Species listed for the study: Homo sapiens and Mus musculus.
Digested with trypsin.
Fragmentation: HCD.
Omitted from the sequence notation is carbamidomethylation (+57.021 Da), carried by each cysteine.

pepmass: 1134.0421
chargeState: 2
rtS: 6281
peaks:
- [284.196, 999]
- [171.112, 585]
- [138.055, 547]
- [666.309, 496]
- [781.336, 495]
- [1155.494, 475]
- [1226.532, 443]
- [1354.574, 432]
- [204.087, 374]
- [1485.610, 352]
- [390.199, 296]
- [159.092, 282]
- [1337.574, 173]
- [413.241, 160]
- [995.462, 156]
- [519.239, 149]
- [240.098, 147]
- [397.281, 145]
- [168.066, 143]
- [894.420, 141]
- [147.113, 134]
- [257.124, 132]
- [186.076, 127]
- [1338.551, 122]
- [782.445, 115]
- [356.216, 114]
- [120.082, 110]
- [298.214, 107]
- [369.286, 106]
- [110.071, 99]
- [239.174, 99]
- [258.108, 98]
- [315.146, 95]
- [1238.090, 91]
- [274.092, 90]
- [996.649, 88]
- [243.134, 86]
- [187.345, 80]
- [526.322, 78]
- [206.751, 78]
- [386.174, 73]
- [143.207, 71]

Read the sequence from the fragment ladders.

Since the precursor at m/z 1134.0421 has charge 2+, its neutral mass is 2266.070 Da.

The y ions, taken from the C-terminus, build up from water plus a proton (19.018):
y1 147.113: +128.095 = K
y3 390.199: +243.086 = a gap that may be D + Q, or E + N, or G + W (this step gives no order)
y4 519.239: +129.040 = E
y5 666.309: +147.070 = F
y6 781.336: +115.027 = D
y7 894.420: +113.084 = L/I
y8 995.462: +101.042 = T
y9 1155.494: +160.032 = C(+57.02)
y10 1226.532: +71.038 = A
From the last y ion to the intact peptide (MH+): 1040.54 = a gap (residues unknown)

The b ladder begins at 1.007 (a proton) and is read from the N-terminus:
b2 171.112: +170.105 = a gap that may be A + V, or G + L/I (this step gives no order)
b3 284.196: +113.084 = L/I
b4 397.281: +113.085 = L/I
b5 526.322: +129.041 = E
b7 782.445: +256.123 = a mass that would fit Q + Q

Joining the ladders at b 782.445 and y 1226.532: 259.11 = a gap that may be C(+57.02) + V, or M + Q (this step gives no order)

What the steps support is <170.105>LLE<256.123><259.11>ACTLDFE<243.086>K; they leave the rest open. Leu and Ile weigh the same, so both are written L.

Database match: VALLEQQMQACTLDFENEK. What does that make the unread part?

VA accounts for the 170.105 gap (calc. 170.106).
QQ accounts for the 256.123 gap (calc. 256.117).
MQ accounts for the 259.11 gap (calc. 259.099).
NE accounts for the 243.086 gap (calc. 243.086).
The peptide's calculated mass is 2266.061 Da.

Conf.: near certain, 99%
Fragment matches: {"imm. F": 120.082, "y1": 147.113, "b2": 171.112, "internal EQ-H2O": 240.098, "internal LE": 243.134, "internal QQ": 257.124, "internal EQ": 258.108, "b3": 284.196, "internal ALL": 298.214, "internal LLE": 356.216, "a4": 369.286, "y3": 390.199, "b4": 397.281, "y4": 519.239, "b5": 526.322, "y5": 666.309, "y6": 781.336, "b7": 782.445, "y7": 894.420, "y8": 995.462, "y9": 1155.494, "y10": 1226.532, "y11-NH3": 1337.574}